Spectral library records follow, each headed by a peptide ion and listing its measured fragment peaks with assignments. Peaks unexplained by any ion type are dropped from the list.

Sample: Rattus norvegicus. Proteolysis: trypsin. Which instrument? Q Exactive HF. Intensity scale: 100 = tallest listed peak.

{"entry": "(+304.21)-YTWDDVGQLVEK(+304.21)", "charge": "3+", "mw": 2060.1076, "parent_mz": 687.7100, "mz": [159.092, 186.087, 231.061, 299.171, 305.214, 417.140, 451.320, 468.278, 518.188, 551.315, 562.352, 569.325, 580.362, 679.431, 727.410, 737.394, 755.404, 792.515, 870.431, 967.448, 977.595, 985.458, 1056.532, 1084.527, 1123.540, 1141.549, 1241.612, 1251.596, 1269.608, 1382.691], "intensity": [7, 9, 2, 3, 4, 4, 25, 13, 2, 2, 8, 23, 54, 40, 3, 4, 16, 13, 17, 4, 3, 100, 3, 17, 2, 18, 3, 3, 14, 5], "annotation": ["imm(W)", "internal GQ", "internal DD", "internal GQL", "intact tag", "internal WDD", "y1", "b1", "internal TWDD", "b2-H2O", "y2-H2O", "b2", "y2", "y3", "a3", "b3-H2O", "b3", "y4", "b4", "b5-H2O", "y6", "b5", "a6", "b6", "b7-H2O", "b7", "a8", "b8-H2O", "b8", "b9"]}
Conf.: almost certain, 99%

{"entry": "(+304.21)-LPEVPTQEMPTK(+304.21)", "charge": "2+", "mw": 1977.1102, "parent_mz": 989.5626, "mz": [227.102, 305.214, 390.303, 418.298, 451.320, 456.208, 587.249, 644.394, 649.420, 715.467, 743.462, 780.461, 909.503, 1037.562, 1198.663, 1235.662, 1301.704, 1329.706, 1334.731, 1560.826], "intensity": [6, 25, 30, 100, 21, 10, 8, 38, 87, 13, 47, 27, 12, 7, 10, 68, 7, 8, 10, 34], "annotation": ["internal PE", "intact tag", "a1", "b1", "y1", "internal PTQE", "internal PTQEM", "b3", "y3", "a4", "b4", "y4", "y5", "y6", "b8", "y8", "a9", "b9", "y9", "y11"]}
Conf.: almost certain, 99%

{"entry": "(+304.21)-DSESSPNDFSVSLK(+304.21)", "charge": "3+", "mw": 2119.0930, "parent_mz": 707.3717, "mz": [120.081, 212.103, 305.214, 327.130, 420.241, 451.320, 507.273, 564.404, 636.316, 651.436, 705.337, 723.348, 782.385, 792.369, 810.380], "intensity": [37, 14, 16, 56, 15, 86, 9, 34, 33, 69, 17, 39, 24, 21, 100], "annotation": ["imm(F)", "internal PN", "intact tag", "internal PND", "b1", "y1", "b2", "y2", "b3", "y3", "b4-H2O", "b4", "a5", "b5-H2O", "b5"]}
Conf.: almost certain, 99%